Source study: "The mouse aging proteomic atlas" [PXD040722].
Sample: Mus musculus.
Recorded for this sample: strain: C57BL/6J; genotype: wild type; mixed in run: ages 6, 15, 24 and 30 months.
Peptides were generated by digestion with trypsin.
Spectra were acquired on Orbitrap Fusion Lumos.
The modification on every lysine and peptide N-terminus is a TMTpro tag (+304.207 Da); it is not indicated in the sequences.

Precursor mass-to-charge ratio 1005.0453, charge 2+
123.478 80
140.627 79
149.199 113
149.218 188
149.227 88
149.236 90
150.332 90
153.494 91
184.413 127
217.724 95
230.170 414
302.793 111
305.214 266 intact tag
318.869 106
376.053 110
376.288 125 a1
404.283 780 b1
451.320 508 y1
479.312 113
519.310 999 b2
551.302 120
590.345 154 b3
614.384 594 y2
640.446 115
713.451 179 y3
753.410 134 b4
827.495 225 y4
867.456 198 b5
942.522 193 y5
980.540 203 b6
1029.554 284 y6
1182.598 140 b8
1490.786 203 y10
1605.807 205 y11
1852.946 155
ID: VN(deam)AYNLSDNVYK, probability 99%
Theoretical neutral mass: 2008.0763 Da; Mass error: -0.1 ppm; Explained intensity: 70%; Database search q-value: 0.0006; Protein match: Nebulin (Neb, A0A571BF58); Protein's organism: Mus musculus; Residues the ladder does not order: none